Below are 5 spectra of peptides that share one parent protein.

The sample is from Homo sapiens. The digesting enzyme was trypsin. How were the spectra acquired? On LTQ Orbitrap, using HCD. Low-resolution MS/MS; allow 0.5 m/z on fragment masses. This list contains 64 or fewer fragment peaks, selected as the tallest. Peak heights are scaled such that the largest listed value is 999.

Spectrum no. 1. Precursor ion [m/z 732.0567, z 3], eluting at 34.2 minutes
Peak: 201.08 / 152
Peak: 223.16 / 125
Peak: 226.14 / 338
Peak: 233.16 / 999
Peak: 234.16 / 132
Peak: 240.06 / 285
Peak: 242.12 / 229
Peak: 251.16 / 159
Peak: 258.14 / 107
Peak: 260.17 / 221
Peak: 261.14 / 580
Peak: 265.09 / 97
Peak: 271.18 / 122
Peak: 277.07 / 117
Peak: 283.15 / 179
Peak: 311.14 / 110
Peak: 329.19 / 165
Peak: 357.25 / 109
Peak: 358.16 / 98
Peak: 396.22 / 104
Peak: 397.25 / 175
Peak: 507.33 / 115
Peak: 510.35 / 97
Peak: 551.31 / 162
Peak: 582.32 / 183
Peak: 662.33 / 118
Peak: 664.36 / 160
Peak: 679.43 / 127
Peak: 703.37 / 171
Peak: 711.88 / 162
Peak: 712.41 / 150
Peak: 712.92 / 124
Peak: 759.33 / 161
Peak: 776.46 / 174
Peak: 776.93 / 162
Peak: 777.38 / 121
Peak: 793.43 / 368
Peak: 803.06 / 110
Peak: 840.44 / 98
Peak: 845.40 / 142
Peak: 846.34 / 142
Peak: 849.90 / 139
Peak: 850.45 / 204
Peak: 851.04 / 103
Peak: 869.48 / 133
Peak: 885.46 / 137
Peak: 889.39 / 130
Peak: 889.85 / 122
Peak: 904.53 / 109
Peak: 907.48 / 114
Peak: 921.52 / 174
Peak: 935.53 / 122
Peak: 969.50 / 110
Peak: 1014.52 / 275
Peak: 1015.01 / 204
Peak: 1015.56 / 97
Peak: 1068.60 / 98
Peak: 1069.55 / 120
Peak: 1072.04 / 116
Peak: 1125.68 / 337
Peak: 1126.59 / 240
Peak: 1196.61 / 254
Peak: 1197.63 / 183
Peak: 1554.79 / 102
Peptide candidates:
  EKAQALEDLAGFKELFQTR [0.99]
Ions assigned:
Peak: 201.08 / 152 = ?
Peak: 223.16 / 125 = ?
Peak: 226.14 / 338 = ?
Peak: 233.16 / 999 = ?
Peak: 234.16 / 132 = ?
Peak: 240.06 / 285 = b2-H2O
Peak: 242.12 / 229 = ?
Peak: 251.16 / 159 = ?
Peak: 258.14 / 107 = b2
Peak: 260.17 / 221 = ?
Peak: 261.14 / 580 = ?
Peak: 265.09 / 97 = ?
Peak: 271.18 / 122 = ?
Peak: 277.07 / 117 = ?
Peak: 283.15 / 179 = ?
Peak: 311.14 / 110 = b3-H2O
Peak: 329.19 / 165 = b3
Peak: 357.25 / 109 = ?
Peak: 358.16 / 98 = ?
Peak: 396.22 / 104 = ?
Peak: 397.25 / 175 = y6(2+)
Peak: 507.33 / 115 = ?
Peak: 510.35 / 97 = b5-H2O
Peak: 551.31 / 162 = y4
Peak: 582.32 / 183 = ?
Peak: 662.33 / 118 = ?
Peak: 664.36 / 160 = y5
Peak: 679.43 / 127 = ?
Peak: 703.37 / 171 = ?
Peak: 711.88 / 162 = ?
Peak: 712.41 / 150 = ?
Peak: 712.92 / 124 = ?
Peak: 759.33 / 161 = ?
Peak: 776.46 / 174 = ?
Peak: 776.93 / 162 = ?
Peak: 777.38 / 121 = ?
Peak: 793.43 / 368 = y6
Peak: 803.06 / 110 = ?
Peak: 840.44 / 98 = ?
Peak: 845.40 / 142 = ?
Peak: 846.34 / 142 = ?
Peak: 849.90 / 139 = ?
Peak: 850.45 / 204 = ?
Peak: 851.04 / 103 = ?
Peak: 869.48 / 133 = y15(2+)
Peak: 885.46 / 137 = b8
Peak: 889.39 / 130 = ?
Peak: 889.85 / 122 = ?
Peak: 904.53 / 109 = y7-NH3
Peak: 907.48 / 114 = ?
Peak: 921.52 / 174 = y7
Peak: 935.53 / 122 = ?
Peak: 969.50 / 110 = y17(2+)
Peak: 1014.52 / 275 = ?
Peak: 1015.01 / 204 = ?
Peak: 1015.56 / 97 = ?
Peak: 1068.60 / 98 = y8
Peak: 1069.55 / 120 = b10
Peak: 1072.04 / 116 = ?
Peak: 1125.68 / 337 = y9
Peak: 1126.59 / 240 = ?
Peak: 1196.61 / 254 = y10
Peak: 1197.63 / 183 = y10 isotope
Peak: 1554.79 / 102 = ?

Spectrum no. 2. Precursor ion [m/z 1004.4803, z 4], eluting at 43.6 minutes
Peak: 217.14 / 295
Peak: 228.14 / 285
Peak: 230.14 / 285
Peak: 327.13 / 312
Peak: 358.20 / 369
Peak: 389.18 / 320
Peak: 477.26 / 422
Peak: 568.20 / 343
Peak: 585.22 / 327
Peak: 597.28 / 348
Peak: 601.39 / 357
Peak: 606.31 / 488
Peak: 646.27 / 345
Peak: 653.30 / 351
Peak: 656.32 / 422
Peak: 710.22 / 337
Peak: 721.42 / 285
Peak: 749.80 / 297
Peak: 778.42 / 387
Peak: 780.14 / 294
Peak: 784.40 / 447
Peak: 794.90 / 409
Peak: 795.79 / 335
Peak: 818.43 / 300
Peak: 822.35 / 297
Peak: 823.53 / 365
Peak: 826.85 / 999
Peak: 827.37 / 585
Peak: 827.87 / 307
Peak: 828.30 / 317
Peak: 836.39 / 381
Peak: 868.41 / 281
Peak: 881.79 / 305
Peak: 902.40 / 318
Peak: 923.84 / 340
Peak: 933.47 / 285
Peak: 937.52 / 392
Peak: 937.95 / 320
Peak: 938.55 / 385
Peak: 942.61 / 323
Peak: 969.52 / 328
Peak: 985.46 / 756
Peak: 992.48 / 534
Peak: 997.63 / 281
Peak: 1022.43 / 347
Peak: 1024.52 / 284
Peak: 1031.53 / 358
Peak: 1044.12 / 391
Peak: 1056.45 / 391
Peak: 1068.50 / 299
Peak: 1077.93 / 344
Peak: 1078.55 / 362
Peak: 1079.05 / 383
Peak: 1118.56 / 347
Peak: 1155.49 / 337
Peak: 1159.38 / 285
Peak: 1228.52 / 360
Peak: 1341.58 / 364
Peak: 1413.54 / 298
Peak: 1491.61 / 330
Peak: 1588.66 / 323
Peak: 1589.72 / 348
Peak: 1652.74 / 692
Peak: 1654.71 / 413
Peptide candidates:
  TPKEEAQSLEDLAGFKELFQTPGPSEESM[+15.9949]TDEKTTK [0.99]
Ions assigned:
Peak: 217.14 / 295 = ?
Peak: 228.14 / 285 = ?
Peak: 230.14 / 285 = y2-H2O
Peak: 327.13 / 312 = b3
Peak: 358.20 / 369 = ?
Peak: 389.18 / 320 = ?
Peak: 477.26 / 422 = y4
Peak: 568.20 / 343 = b5-NH3
Peak: 585.22 / 327 = b5
Peak: 597.28 / 348 = ?
Peak: 601.39 / 357 = ?
Peak: 606.31 / 488 = y5
Peak: 646.27 / 345 = ?
Peak: 653.30 / 351 = ?
Peak: 656.32 / 422 = b6
Peak: 710.22 / 337 = ?
Peak: 721.42 / 285 = y6
Peak: 749.80 / 297 = y13(2+)
Peak: 778.42 / 387 = y14(2+)
Peak: 780.14 / 294 = ?
Peak: 784.40 / 447 = b7
Peak: 794.90 / 409 = ?
Peak: 795.79 / 335 = ?
Peak: 818.43 / 300 = ?
Peak: 822.35 / 297 = y7
Peak: 823.53 / 365 = ?
Peak: 826.85 / 999 = y15(2+)
Peak: 827.37 / 585 = ?
Peak: 827.87 / 307 = ?
Peak: 828.30 / 317 = ?
Peak: 836.39 / 381 = ?
Peak: 868.41 / 281 = y23(3+) or y16-H2O(2+)
Peak: 881.79 / 305 = ?
Peak: 902.40 / 318 = ?
Peak: 923.84 / 340 = ?
Peak: 933.47 / 285 = ?
Peak: 937.52 / 392 = b17(2+)
Peak: 937.95 / 320 = ?
Peak: 938.55 / 385 = ?
Peak: 942.61 / 323 = ?
Peak: 969.52 / 328 = y8
Peak: 985.46 / 756 = ?
Peak: 992.48 / 534 = ?
Peak: 997.63 / 281 = ?
Peak: 1022.43 / 347 = ?
Peak: 1024.52 / 284 = ?
Peak: 1031.53 / 358 = ?
Peak: 1044.12 / 391 = ?
Peak: 1056.45 / 391 = y9
Peak: 1068.50 / 299 = ?
Peak: 1077.93 / 344 = y29(3+)
Peak: 1078.55 / 362 = ?
Peak: 1079.05 / 383 = ?
Peak: 1118.56 / 347 = ?
Peak: 1155.49 / 337 = ?
Peak: 1159.38 / 285 = ?
Peak: 1228.52 / 360 = b11
Peak: 1341.58 / 364 = b12
Peak: 1413.54 / 298 = ?
Peak: 1491.61 / 330 = ?
Peak: 1588.66 / 323 = ?
Peak: 1589.72 / 348 = ?
Peak: 1652.74 / 692 = y15
Peak: 1654.71 / 413 = ?

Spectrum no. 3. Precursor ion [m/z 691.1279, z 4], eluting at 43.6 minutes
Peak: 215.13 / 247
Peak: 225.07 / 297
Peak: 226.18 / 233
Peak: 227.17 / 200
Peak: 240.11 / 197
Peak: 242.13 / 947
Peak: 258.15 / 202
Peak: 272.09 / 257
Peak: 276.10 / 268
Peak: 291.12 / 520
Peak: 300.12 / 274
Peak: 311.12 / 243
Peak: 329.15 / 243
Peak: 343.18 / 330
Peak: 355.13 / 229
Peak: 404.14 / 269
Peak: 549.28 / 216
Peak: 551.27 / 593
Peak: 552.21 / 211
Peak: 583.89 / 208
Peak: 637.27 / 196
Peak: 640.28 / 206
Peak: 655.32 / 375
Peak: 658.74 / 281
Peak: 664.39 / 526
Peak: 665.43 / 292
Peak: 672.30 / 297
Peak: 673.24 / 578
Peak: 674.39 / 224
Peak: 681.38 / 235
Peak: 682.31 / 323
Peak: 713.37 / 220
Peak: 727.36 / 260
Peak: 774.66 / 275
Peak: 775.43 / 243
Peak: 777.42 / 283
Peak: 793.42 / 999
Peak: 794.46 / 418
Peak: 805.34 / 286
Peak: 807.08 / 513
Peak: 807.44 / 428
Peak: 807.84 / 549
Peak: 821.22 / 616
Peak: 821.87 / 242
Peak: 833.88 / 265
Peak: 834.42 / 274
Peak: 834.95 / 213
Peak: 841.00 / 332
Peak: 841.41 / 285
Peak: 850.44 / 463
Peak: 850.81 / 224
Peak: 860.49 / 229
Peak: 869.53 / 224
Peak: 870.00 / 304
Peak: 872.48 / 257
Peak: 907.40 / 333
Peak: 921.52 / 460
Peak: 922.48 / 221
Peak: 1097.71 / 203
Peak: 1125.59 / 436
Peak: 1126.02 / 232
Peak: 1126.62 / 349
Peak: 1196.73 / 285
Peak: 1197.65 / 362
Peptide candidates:
  LQTPKEKAQALEDLAGFKELFQTR [0.99]
Ions assigned:
Peak: 215.13 / 247 = ?
Peak: 225.07 / 297 = b2-NH3
Peak: 226.18 / 233 = ?
Peak: 227.17 / 200 = ?
Peak: 240.11 / 197 = ?
Peak: 242.13 / 947 = b2
Peak: 258.15 / 202 = y2-H2O
Peak: 272.09 / 257 = ?
Peak: 276.10 / 268 = y2 or y4(2+)
Peak: 291.12 / 520 = ?
Peak: 300.12 / 274 = ?
Peak: 311.12 / 243 = ?
Peak: 329.15 / 243 = ?
Peak: 343.18 / 330 = b3
Peak: 355.13 / 229 = ?
Peak: 404.14 / 269 = y3
Peak: 549.28 / 216 = ?
Peak: 551.27 / 593 = y4
Peak: 552.21 / 211 = y4 isotope
Peak: 583.89 / 208 = ?
Peak: 637.27 / 196 = ?
Peak: 640.28 / 206 = ?
Peak: 655.32 / 375 = y11(2+)
Peak: 658.74 / 281 = ?
Peak: 664.39 / 526 = y5
Peak: 665.43 / 292 = y5 isotope
Peak: 672.30 / 297 = ?
Peak: 673.24 / 578 = ?
Peak: 674.39 / 224 = ?
Peak: 681.38 / 235 = ?
Peak: 682.31 / 323 = ?
Peak: 713.37 / 220 = y12(2+)
Peak: 727.36 / 260 = b13(2+)
Peak: 774.66 / 275 = ?
Peak: 775.43 / 243 = ?
Peak: 777.42 / 283 = y13(2+)
Peak: 793.42 / 999 = y6
Peak: 794.46 / 418 = y6 isotope
Peak: 805.34 / 286 = ?
Peak: 807.08 / 513 = y21(3+)
Peak: 807.44 / 428 = ?
Peak: 807.84 / 549 = ?
Peak: 821.22 / 616 = ?
Peak: 821.87 / 242 = ?
Peak: 833.88 / 265 = ?
Peak: 834.42 / 274 = y14(2+)
Peak: 834.95 / 213 = ?
Peak: 841.00 / 332 = y22(3+)
Peak: 841.41 / 285 = ?
Peak: 850.44 / 463 = ?
Peak: 850.81 / 224 = ?
Peak: 860.49 / 229 = y15-H2O(2+)
Peak: 869.53 / 224 = y15(2+)
Peak: 870.00 / 304 = ?
Peak: 872.48 / 257 = ?
Peak: 907.40 / 333 = ?
Peak: 921.52 / 460 = y7
Peak: 922.48 / 221 = y7 isotope
Peak: 1097.71 / 203 = ?
Peak: 1125.59 / 436 = y9
Peak: 1126.02 / 232 = ?
Peak: 1126.62 / 349 = ?
Peak: 1196.73 / 285 = y10
Peak: 1197.65 / 362 = ?

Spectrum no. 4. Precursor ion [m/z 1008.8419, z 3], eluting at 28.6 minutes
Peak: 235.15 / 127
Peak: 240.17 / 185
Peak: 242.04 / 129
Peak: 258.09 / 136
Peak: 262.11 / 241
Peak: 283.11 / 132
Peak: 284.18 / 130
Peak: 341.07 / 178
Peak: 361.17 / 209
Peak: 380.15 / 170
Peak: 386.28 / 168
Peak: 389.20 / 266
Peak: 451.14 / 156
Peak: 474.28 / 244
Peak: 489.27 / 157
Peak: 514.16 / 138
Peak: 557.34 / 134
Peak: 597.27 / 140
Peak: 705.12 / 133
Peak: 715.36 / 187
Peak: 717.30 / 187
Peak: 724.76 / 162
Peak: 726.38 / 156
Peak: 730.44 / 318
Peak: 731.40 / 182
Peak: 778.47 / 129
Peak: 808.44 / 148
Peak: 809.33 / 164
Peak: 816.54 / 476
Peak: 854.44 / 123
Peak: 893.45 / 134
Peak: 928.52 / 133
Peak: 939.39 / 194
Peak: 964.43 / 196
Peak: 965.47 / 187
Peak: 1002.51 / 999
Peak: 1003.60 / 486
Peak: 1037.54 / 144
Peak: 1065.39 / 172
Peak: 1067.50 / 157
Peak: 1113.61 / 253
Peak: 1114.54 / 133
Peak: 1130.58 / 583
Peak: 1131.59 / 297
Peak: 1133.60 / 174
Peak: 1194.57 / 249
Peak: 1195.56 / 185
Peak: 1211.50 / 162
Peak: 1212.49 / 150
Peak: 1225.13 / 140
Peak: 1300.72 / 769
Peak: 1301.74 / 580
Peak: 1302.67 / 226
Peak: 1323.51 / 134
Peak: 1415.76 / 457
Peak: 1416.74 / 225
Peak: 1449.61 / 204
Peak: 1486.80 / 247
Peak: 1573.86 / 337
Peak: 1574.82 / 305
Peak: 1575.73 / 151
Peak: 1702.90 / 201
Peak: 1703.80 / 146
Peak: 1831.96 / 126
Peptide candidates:
  KSGLQTDYATEKESADGLQGETQLLVSR [0.99]
Ions assigned:
Peak: 235.15 / 127 = ?
Peak: 240.17 / 185 = ?
Peak: 242.04 / 129 = ?
Peak: 258.09 / 136 = ?
Peak: 262.11 / 241 = y2
Peak: 283.11 / 132 = ?
Peak: 284.18 / 130 = ?
Peak: 341.07 / 178 = ?
Peak: 361.17 / 209 = y3
Peak: 380.15 / 170 = ?
Peak: 386.28 / 168 = b4
Peak: 389.20 / 266 = ?
Peak: 451.14 / 156 = ?
Peak: 474.28 / 244 = y4
Peak: 489.27 / 157 = ?
Peak: 514.16 / 138 = ?
Peak: 557.34 / 134 = ?
Peak: 597.27 / 140 = ?
Peak: 705.12 / 133 = ?
Peak: 715.36 / 187 = y6
Peak: 717.30 / 187 = ?
Peak: 724.76 / 162 = ?
Peak: 726.38 / 156 = b13(2+)
Peak: 730.44 / 318 = b7
Peak: 731.40 / 182 = b7 isotope
Peak: 778.47 / 129 = y15-H2O(2+)
Peak: 808.44 / 148 = ?
Peak: 809.33 / 164 = ?
Peak: 816.54 / 476 = y7
Peak: 854.44 / 123 = ?
Peak: 893.45 / 134 = b8
Peak: 928.52 / 133 = y8-NH3
Peak: 939.39 / 194 = ?
Peak: 964.43 / 196 = b9
Peak: 965.47 / 187 = ?
Peak: 1002.51 / 999 = y9
Peak: 1003.60 / 486 = y9 isotope
Peak: 1037.54 / 144 = a10
Peak: 1065.39 / 172 = b10
Peak: 1067.50 / 157 = ?
Peak: 1113.61 / 253 = y10-NH3
Peak: 1114.54 / 133 = y10-NH3 isotope
Peak: 1130.58 / 583 = y10
Peak: 1131.59 / 297 = y10 isotope
Peak: 1133.60 / 174 = ?
Peak: 1194.57 / 249 = b11
Peak: 1195.56 / 185 = b11 isotope
Peak: 1211.50 / 162 = ?
Peak: 1212.49 / 150 = ?
Peak: 1225.13 / 140 = ?
Peak: 1300.72 / 769 = y12
Peak: 1301.74 / 580 = y12 isotope
Peak: 1302.67 / 226 = ?
Peak: 1323.51 / 134 = ?
Peak: 1415.76 / 457 = y13
Peak: 1416.74 / 225 = y13 isotope
Peak: 1449.61 / 204 = ?
Peak: 1486.80 / 247 = y14
Peak: 1573.86 / 337 = y15
Peak: 1574.82 / 305 = y15 isotope
Peak: 1575.73 / 151 = ?
Peak: 1702.90 / 201 = y16
Peak: 1703.80 / 146 = y16 isotope
Peak: 1831.96 / 126 = ?

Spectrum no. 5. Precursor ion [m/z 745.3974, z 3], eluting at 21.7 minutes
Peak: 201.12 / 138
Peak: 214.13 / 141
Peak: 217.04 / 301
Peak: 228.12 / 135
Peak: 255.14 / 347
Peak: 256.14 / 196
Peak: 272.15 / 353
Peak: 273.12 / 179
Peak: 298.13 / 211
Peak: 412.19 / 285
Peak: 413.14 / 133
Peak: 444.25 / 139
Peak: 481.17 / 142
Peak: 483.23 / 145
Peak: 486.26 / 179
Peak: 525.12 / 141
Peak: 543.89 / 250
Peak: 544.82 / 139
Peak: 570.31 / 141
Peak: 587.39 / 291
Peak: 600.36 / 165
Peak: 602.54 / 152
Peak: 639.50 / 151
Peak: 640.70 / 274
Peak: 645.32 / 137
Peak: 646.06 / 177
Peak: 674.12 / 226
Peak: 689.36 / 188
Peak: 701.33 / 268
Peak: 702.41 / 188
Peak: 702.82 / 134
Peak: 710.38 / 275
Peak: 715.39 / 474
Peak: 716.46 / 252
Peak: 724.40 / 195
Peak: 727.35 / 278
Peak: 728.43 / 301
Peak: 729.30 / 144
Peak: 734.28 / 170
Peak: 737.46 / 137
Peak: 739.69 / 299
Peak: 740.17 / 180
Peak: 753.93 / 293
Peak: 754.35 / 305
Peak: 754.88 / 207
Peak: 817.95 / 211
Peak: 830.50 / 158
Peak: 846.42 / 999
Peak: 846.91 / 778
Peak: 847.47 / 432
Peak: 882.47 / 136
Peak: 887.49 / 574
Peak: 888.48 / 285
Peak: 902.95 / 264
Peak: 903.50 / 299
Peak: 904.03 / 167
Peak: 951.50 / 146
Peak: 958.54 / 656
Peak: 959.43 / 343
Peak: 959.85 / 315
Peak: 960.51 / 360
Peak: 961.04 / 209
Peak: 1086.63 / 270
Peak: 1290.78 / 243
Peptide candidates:
  ESVNLGKSEGFKAGDKTLTPR [0.99]
Ions assigned:
Peak: 201.12 / 138 = ?
Peak: 214.13 / 141 = ?
Peak: 217.04 / 301 = b2
Peak: 228.12 / 135 = ?
Peak: 255.14 / 347 = y2-NH3
Peak: 256.14 / 196 = ?
Peak: 272.15 / 353 = y2
Peak: 273.12 / 179 = ?
Peak: 298.13 / 211 = b3-H2O
Peak: 412.19 / 285 = b4-H2O or y11(3+)
Peak: 413.14 / 133 = ?
Peak: 444.25 / 139 = ?
Peak: 481.17 / 142 = ?
Peak: 483.23 / 145 = ?
Peak: 486.26 / 179 = y4
Peak: 525.12 / 141 = ?
Peak: 543.89 / 250 = y10(2+)
Peak: 544.82 / 139 = ?
Peak: 570.31 / 141 = y5-NH3
Peak: 587.39 / 291 = y5
Peak: 600.36 / 165 = b6
Peak: 602.54 / 152 = y17(3+)
Peak: 639.50 / 151 = ?
Peak: 640.70 / 274 = y18(3+)
Peak: 645.32 / 137 = ?
Peak: 646.06 / 177 = y12(2+)
Peak: 674.12 / 226 = ?
Peak: 689.36 / 188 = ?
Peak: 701.33 / 268 = ?
Peak: 702.41 / 188 = ?
Peak: 702.82 / 134 = b14(2+)
Peak: 710.38 / 275 = y13(2+) or b7-H2O
Peak: 715.39 / 474 = y6
Peak: 716.46 / 252 = y6 isotope
Peak: 724.40 / 195 = ?
Peak: 727.35 / 278 = ?
Peak: 728.43 / 301 = b7
Peak: 729.30 / 144 = b7 isotope
Peak: 734.28 / 170 = ?
Peak: 737.46 / 137 = ?
Peak: 739.69 / 299 = precursor-H2O(3+)
Peak: 740.17 / 180 = ?
Peak: 753.93 / 293 = ?
Peak: 754.35 / 305 = y14(2+)
Peak: 754.88 / 207 = ?
Peak: 817.95 / 211 = y15(2+)
Peak: 830.50 / 158 = y7
Peak: 846.42 / 999 = y16(2+)
Peak: 846.91 / 778 = ?
Peak: 847.47 / 432 = ?
Peak: 882.47 / 136 = ?
Peak: 887.49 / 574 = y8
Peak: 888.48 / 285 = y8 isotope
Peak: 902.95 / 264 = y17(2+)
Peak: 903.50 / 299 = ?
Peak: 904.03 / 167 = ?
Peak: 951.50 / 146 = ?
Peak: 958.54 / 656 = y9
Peak: 959.43 / 343 = y9 isotope
Peak: 959.85 / 315 = ?
Peak: 960.51 / 360 = y18(2+)
Peak: 961.04 / 209 = ?
Peak: 1086.63 / 270 = y10
Peak: 1290.78 / 243 = y12

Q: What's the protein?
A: Proliferation marker protein Ki-67 (MKI67, P46013).